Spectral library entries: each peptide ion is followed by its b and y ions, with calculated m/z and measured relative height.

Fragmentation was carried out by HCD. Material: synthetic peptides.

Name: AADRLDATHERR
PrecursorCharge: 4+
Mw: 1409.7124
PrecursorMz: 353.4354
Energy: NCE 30
mz: [447.232,385.207,423.553,175.119,166.114,499.262,442.720,299.164,143.081,331.220,349.688,642.321,460.263,230.635]
i: [100,69,42,25,17,14,9,7,5,4,4,4,3,2]
label: ["y11+++","y6++","y10+++","y1","y2++","y8++","y7++","y4++","b2","y2","y5++","b6","y3","y3++"]

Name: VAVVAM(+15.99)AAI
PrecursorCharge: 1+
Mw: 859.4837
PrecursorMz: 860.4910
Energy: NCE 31
mz: [270.181,440.287,171.113,587.322,658.359,369.250,421.212,492.249,729.396,274.176,591.317,132.102]
i: [100,34,31,30,29,26,14,12,11,7,3,2]
label: ["b3","b5","b2","b6","b7","b4","y4","y5","b8","y3","y6","y1"]

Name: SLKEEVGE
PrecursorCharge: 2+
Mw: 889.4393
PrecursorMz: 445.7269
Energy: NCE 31
mz: [205.082,148.060,690.330,587.304,458.261,201.123,686.372]
i: [100,88,69,55,28,22,19]
label: ["y2","y1","y6","b5","b4","b2","b6"]

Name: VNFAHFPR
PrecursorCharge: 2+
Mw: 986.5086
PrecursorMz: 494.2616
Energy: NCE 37
mz: [556.299,627.336,214.119,774.405,419.240,272.172,278.653,888.448,175.119,314.172,387.706,361.187,444.727,569.283]
i: [100,89,78,71,64,61,58,35,27,20,20,17,15,3]
label: ["y4","y5","b2","y6","y3","y2","y4++","y7","y1","y5++","y6++","b3","y7++","b5"]

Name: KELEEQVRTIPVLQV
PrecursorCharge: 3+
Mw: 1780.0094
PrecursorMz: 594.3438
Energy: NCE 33
mz: [711.901,613.841,662.367,768.443,246.145,118.086,557.299,371.229,832.473,1226.674,641.380,258.145,359.229,500.271,506.775,856.441]
i: [100,67,35,26,15,14,9,4,4,4,3,2,2,2,2,2]
label: ["b12++","b10++","b11++","b13++","y2","y1","b9++","b3","b14++","b10","y11++","b2","y3","b4","b8++","b7"]

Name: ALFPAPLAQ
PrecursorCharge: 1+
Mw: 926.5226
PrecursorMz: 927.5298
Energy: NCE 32
mz: [428.250,218.114,596.340,185.128,332.197,429.250,499.287,147.076,743.409,331.198,597.340,500.287,710.424,781.461]
i: [100,33,23,10,8,8,7,6,6,5,5,4,2,2]
label: ["y4","y2","y6","b2","b3","b4","y5","y1","y7","y3","b6","b5","b7","b8"]

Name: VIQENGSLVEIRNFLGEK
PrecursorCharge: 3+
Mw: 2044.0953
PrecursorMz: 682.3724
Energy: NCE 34
mz: [852.949,788.428,916.979,731.407,213.160,333.177,147.113,659.380,602.838,1105.600,553.304,1204.668,341.218,702.896,976.557,488.782,446.261,863.473,885.481,276.155,973.521,707.372,1575.849,1317.753,1461.806,593.329,1404.785,470.261,432.240]
i: [100,91,91,67,59,51,45,38,36,35,28,26,23,22,22,21,18,17,15,12,10,9,9,8,8,5,5,4,3]
label: ["y15++","y14++","y16++","y13++","b2","y3","y1","y11++","y10++","y9","y9++","y10","b3","y12++","y8","y8++","y4","y7","b16++","y2","y17++","y6","y14","y11","y13","y5","y12","b4","y7++"]

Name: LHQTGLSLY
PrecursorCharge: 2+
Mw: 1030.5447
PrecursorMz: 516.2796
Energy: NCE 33
mz: [182.081,737.394,650.362,251.150,379.209,537.278,295.165,850.478,480.257,369.201,382.197,425.743]
i: [100,46,28,24,23,23,19,12,9,7,3,2]
label: ["y1","b7","b6","b2","b3","b5","y2","b8","b4","b7++","y3","b8++"]

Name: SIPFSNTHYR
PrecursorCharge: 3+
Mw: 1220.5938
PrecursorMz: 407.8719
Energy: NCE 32
mz: [777.364,924.432,462.720,175.119,389.186,338.182,690.332,475.241,201.123,576.289,511.246,345.670,238.124,288.648]
i: [100,60,42,34,34,31,28,27,24,22,14,9,6,5]
label: ["y6","y7","y7++","y1","y6++","y2","y5","y3","b2","y4","y8++","y5++","y3++","y4++"]

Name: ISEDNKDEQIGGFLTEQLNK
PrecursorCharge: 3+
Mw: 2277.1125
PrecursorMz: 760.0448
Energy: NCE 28
mz: [1106.584,732.389,845.473,1059.459,530.233,1083.021,1049.563,261.156,631.341,201.123,1039.505,992.541,374.240,931.400,1172.543,1219.668,147.113,502.298,974.984]
i: [100,73,56,52,42,31,29,24,23,21,16,15,8,8,8,8,6,6,6]
label: ["y10","y6","y7","b9","b9++","y19++","y9","y2","y5","b2","y18++","y8","y3","b8","b10","y11","y1","y4","y17++"]

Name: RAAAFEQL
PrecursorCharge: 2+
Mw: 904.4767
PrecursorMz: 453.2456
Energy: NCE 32
mz: [517.288,646.331,370.220,132.102,774.389,299.183,260.160,323.669]
i: [100,77,59,23,21,5,4,2]
label: ["b5","b6","b4","y1","b7","b3","y2","b6++"]